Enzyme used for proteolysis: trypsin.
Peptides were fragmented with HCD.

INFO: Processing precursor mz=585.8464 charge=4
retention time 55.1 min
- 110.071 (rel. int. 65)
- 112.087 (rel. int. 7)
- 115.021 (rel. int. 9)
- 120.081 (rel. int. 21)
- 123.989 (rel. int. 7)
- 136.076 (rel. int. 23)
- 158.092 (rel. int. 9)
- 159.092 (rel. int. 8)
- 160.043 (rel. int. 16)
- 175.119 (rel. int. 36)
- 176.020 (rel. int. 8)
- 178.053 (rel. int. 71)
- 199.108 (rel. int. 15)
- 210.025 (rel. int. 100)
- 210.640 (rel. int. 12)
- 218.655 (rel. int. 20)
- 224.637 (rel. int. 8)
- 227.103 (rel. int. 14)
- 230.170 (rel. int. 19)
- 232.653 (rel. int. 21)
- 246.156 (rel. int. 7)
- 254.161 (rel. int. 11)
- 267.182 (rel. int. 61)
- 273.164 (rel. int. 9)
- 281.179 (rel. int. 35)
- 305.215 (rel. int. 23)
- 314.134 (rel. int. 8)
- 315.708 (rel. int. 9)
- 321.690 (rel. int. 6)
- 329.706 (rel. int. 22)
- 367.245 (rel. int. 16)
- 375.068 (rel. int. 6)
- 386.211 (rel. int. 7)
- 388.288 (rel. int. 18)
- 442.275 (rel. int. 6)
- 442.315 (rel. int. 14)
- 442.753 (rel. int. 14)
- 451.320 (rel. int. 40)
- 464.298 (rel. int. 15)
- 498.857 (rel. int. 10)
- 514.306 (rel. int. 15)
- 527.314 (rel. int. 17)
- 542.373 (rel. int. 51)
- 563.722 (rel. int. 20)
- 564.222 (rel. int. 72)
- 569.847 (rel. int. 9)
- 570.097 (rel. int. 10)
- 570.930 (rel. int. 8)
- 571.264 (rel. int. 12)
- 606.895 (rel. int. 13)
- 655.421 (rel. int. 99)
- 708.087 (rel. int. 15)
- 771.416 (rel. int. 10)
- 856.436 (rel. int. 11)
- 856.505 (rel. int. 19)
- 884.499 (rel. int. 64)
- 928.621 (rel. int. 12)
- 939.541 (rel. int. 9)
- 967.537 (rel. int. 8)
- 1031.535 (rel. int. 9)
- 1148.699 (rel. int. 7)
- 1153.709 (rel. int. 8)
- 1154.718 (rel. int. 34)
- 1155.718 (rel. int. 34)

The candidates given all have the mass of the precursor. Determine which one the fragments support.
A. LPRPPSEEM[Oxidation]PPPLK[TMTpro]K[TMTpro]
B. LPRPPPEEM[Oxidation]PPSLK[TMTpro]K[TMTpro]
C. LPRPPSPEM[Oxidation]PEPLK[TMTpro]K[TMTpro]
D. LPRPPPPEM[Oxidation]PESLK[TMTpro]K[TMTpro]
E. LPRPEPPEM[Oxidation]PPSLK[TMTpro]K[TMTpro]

LPRPPPPEM[Oxidation]PESLK[TMTpro]K[TMTpro] (D). Count of matched b and y ions: 7 for A, 9 for B, 7 for C, 14 for D and 7 for E.

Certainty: 99%
Matched peaks: imm R-NH3 at 112.087, b3-H2O++ at 175.119, b4++ at 232.653, b5++ at 281.179, intact tag at 305.215, internal PES at 314.134, b6++ at 329.706, b3 at 367.245, y2++ at 442.315, b8++ at 442.753, y1 at 451.320, b4 at 464.298, y3++ at 498.857, y4++ at 542.373, prec-CH4SO++++ at 569.847, prec-CH4SO++++ 13C at 570.097, y5++ at 606.895, y6++ at 655.421, a8 at 856.505, b8 at 884.499, b9-CH4SO at 967.537, b9 at 1031.535